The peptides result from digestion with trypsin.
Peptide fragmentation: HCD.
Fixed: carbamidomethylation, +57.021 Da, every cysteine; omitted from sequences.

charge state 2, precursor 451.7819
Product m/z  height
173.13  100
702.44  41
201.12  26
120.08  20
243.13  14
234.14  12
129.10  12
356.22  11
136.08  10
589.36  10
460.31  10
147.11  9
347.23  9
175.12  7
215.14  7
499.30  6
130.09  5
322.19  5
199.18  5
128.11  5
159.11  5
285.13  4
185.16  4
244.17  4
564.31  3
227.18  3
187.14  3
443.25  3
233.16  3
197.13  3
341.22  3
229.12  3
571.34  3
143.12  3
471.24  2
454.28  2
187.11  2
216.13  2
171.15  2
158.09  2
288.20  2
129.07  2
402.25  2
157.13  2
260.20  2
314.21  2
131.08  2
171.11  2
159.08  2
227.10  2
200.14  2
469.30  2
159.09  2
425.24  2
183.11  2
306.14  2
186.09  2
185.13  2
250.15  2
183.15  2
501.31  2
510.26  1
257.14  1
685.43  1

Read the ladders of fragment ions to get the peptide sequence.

The uncharged mass of the precursor at m/z 451.7819 (2+) is 901.549 Da.

The y ions, taken from the C-terminus, build up from water plus a proton (19.018):
y1 147.11: +128.09 = K
y2 234.14: +87.03 = S
y3 347.23: +113.09 = L/I
y4 460.31: +113.08 = L/I
y5 589.36: +129.05 = E
y6 702.44: +113.08 = L/I
What remains between the final y ion and the whole peptide (MH+)? 200.12 = possibly L/I + S, or T + V

The b series goes from the N-terminus, and its starting value is a proton (1.007):
b2 201.12: +200.11 = possibly L/I + S, or T + V
b3 314.21: +113.09 = L/I
b4 443.25: +129.04 = E

These steps get as far as {200.11}LELLSK, leaving the gaps open. L stands for leucine or isoleucine, which have the same mass.

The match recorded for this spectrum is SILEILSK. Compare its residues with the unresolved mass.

The gap of 200.11 is SI, calculated 200.116.
Whole peptide: calculated 901.548 Da, measured 901.549.

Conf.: 0.99
Annotated peaks: a2+ = 173.13, y6+ = 702.44, b2+ = 201.12, int(LE) = 243.13, y2+ = 234.14, y1-H2O+ = 129.10, int(ILE) = 356.22, y5+ = 589.36, y4+ = 460.31, y1+ = 147.11, y3+ = 347.23, int(LE-CO) = 215.14, y1-NH3+ = 130.09, int(IL-CO) = 199.18, int(IL) = 227.18, b4+ = 443.25, y5-H2O+ = 571.34, y2-H2O+ = 216.13, b3+ = 314.21, int(ILEI) = 469.30, b4-H2O+ = 425.24, b2-H2O+ = 183.11